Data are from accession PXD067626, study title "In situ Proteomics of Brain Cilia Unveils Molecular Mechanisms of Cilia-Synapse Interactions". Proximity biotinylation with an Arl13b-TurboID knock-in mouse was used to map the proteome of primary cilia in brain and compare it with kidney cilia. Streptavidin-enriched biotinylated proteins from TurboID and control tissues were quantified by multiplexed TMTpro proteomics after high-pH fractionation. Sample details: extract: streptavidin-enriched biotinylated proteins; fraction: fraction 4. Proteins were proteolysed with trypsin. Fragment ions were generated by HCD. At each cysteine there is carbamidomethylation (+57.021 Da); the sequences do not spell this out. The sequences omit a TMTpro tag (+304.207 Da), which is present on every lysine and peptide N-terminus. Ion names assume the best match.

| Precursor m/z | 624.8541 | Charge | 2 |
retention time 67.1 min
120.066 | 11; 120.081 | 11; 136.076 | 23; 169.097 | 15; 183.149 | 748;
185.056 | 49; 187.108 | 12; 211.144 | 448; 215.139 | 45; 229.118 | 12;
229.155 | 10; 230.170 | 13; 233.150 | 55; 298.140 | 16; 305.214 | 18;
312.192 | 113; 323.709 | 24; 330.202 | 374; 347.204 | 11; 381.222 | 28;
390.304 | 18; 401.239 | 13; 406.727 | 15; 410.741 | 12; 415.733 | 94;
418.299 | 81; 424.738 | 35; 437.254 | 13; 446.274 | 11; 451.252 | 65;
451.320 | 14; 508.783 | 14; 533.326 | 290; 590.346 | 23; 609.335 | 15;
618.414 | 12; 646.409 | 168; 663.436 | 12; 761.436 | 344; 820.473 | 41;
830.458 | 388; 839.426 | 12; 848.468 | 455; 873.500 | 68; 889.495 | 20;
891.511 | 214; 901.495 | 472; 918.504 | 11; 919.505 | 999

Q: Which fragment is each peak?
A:
120.066	y1 +T
233.150	y2 +I
330.202	y3 +P
401.239	y4 +A
418.299	b1 +L
533.326	b2 +D
646.409	b3 +I
761.436	b4 +D
848.468	b5 +S
919.505	b6 +A
215.139	y2-18
312.192	y3-18
830.458	b5-18
901.495	b6-18
390.304	a1
618.414	a3
820.473	a5
891.511	a6
169.097	int(AP)
183.149	int(PI-28)
211.144	int(PI)
229.118	int(DI)
305.214	tag ion

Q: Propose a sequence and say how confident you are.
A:
#1 LDIDSAPIT, 0.99

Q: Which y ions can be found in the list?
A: y1, y2, y3 and y4.

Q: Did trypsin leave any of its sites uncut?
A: Missed cleavages: none.